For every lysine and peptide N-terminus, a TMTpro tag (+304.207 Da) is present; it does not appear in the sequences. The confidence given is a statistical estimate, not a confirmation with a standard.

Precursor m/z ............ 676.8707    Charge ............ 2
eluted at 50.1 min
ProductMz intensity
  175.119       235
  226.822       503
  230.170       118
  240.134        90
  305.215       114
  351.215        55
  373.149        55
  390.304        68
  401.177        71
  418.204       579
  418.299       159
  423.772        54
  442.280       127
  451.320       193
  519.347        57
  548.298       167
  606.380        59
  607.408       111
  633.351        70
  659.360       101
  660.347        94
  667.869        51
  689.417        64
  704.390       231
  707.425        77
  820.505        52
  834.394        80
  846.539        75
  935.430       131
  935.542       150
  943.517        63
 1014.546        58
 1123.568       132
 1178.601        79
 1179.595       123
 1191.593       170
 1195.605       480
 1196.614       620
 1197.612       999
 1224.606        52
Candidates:
* LTSTLDNER (99%)
Modifications: only the fixed ones | Chemical formula: C50[13C]7H98N14[15N]2O21 | Precursor error: +0.0 ppm | Bond coverage: 7 of 8 | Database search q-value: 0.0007 | Measured neutral mass: 1351.727 Da
Fragment ions:
| m/z | ion |
|---|---|
| 175.119 | y1 |
| 418.204 | y3 |
| 834.394 | y7 |
| 935.430 | y8 |
| 418.299 | b1 |
| 519.347 | b2 |
| 606.380 | b3 |
| 707.425 | b4 |
| 820.505 | b5 |
| 935.542 | b6 |
| 401.177 | y3-NH3 |
| 689.417 | b4-H2O |
| 390.304 | a1 |
| 667.869 | precursor-H2O++ |
| 305.215 | cleaved tag |
Probable second peptide in the scan: QEAAPAAAPAPAAGVK/3 at m/z 676.73, with y1 451.320, y3 607.408, b3 633.351, b4 704.390, y6 846.539, b7 943.517

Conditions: Protein cleavage by trypsin. Instrument | Orbitrap Fusion Lumos.